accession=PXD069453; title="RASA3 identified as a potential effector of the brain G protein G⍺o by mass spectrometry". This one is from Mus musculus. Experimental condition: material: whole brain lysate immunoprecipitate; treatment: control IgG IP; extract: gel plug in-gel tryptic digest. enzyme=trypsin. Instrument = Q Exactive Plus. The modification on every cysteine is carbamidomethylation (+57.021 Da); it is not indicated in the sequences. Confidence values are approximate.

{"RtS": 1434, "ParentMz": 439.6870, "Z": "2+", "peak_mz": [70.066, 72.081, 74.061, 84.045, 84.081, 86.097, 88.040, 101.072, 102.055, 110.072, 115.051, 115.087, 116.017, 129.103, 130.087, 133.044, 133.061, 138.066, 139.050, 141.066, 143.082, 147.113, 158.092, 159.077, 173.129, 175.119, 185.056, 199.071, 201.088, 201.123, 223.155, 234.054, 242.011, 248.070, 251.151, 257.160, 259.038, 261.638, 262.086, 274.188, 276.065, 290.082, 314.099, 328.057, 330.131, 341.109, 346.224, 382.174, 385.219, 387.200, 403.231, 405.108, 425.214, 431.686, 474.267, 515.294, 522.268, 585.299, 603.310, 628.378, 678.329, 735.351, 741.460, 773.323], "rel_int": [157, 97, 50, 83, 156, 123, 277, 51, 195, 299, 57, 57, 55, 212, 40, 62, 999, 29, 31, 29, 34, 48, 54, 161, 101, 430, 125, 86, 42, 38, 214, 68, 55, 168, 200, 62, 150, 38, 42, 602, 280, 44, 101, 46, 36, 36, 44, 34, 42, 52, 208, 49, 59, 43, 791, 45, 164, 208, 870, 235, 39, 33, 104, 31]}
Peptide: DCEAEVR
Conf.: 0.99
Alternative assignments: nothing close
Modified residues: only the fixed ones
Molecular formula: C33H55N11O15S
Mass error: -0.6 ppm
Measured neutral mass: 877.359 Da
What each peak is:
175.119: y1
274.188: y2
403.231: y3
474.267: y4
603.310: y5
382.174: y6++
276.065: b2
405.108: b3
158.092: y1-NH3
257.160: y2-NH3
385.219: y3-H2O
585.299: y5-H2O
88.040: a1
248.070: a2
201.088: EA internal
262.086: CE-CO internal
290.082: CE internal
330.131: EAE internal
72.081: imm(V)
84.045: imm(E-H2O)
102.055: imm(E)
133.044: imm(C(cam))